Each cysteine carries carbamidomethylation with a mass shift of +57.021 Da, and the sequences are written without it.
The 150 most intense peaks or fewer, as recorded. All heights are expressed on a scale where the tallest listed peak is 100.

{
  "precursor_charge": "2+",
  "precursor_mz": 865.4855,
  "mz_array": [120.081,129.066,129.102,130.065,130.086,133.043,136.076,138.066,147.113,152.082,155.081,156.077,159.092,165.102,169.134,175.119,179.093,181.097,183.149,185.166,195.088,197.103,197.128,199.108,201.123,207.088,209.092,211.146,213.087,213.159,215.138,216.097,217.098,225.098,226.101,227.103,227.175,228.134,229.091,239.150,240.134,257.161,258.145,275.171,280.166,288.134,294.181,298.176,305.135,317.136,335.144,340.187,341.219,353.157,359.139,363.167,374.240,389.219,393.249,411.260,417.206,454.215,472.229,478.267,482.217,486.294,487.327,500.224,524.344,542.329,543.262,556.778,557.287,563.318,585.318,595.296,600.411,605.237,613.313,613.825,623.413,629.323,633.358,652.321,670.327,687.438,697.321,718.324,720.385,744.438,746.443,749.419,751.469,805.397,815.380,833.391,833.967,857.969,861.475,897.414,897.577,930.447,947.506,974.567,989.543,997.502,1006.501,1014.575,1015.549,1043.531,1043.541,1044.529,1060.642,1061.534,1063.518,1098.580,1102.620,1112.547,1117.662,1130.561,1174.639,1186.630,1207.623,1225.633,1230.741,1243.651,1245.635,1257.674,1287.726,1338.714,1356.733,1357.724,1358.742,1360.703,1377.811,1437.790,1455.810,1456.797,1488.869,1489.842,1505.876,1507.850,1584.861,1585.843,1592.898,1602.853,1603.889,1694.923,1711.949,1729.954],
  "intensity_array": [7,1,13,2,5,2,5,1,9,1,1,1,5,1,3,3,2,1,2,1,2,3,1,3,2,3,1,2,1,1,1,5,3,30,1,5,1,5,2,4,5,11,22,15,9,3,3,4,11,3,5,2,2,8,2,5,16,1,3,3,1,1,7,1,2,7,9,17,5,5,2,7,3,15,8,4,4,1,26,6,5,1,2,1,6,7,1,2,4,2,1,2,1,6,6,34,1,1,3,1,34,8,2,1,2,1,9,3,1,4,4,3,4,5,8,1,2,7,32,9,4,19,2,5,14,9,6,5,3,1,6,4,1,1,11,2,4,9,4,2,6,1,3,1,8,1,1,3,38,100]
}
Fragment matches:
y1 +K: 147.113
y2 +Q: 275.171
y3 +V: 374.240
y4 +L: 487.327
y5 +L: 600.411
y6 +S: 687.438
y8 +PL: 897.577
y9 +Y: 1060.642
y10 +G: 1117.662
y11 +I: 1230.741
y12 +F: 1377.811
y13 +Q: 1505.876
y14 +S: 1592.898
b2 +HS: 225.098
b3 +Q: 353.157
b4 +F: 500.224
b5 +I: 613.313
b6 +G: 670.327
b7 +Y: 833.391
b7++: 417.206
b8 +P: 930.447
b9 +L: 1043.531
b10 +S: 1130.561
b11 +L: 1243.651
b12 +L: 1356.733
b13 +V: 1455.810
y1-H2O: 129.102
y1-NH3: 130.086
y2-H2O: 257.161
y2-NH3: 258.145
y13-H2O++: 744.438
b2-H2O: 207.088
b3-H2O: 335.144
b4-H2O: 482.217
b5-H2O: 595.296
b6-H2O: 652.321
b7-H2O: 815.380
b10-H2O: 1112.547
b10-H2O++: 556.778
b11-H2O: 1225.633
b12-H2O: 1338.714
b13-H2O: 1437.790
a2: 197.103
a4: 472.229
a5: 585.318
a7: 805.397
precursor: 1729.954
internal-PL-CO: 183.149
internal-LV-CO: 185.166
internal-LS: 201.123
internal-PL: 211.146
internal-LV: 213.159
internal-SQ: 216.097
internal-LL: 227.175
internal-VQ: 228.134
internal-PLS-H2O: 280.166
internal-PLS: 298.176
internal-LVQ: 341.219
internal-SQF: 363.167
internal-QFI: 389.219
internal-PLSL: 411.260
internal-PLSLL: 524.344
internal-PLSLLV: 623.413
Imm-F: 120.081
Imm-Y: 136.076
b2 isotope: 226.101
b9 isotope: 1044.529
b12 isotope: 1357.724
ID: HSQFIGYPLSLLVQK
Certainty: secure
Next best: none close
Modifications: none
Precursor mass error: +0.1 ppm
Precursor neutral mass: 1728.956 Da
Residues the ladder does not order: none

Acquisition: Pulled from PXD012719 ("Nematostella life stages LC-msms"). Sampled organism(s): Nematostella vectensis. Proteins were digested with trypsin. Tandem mass spectra were obtained on Q Exactive. Fragments with a clear isotope pattern were recalculated as singly charged ions.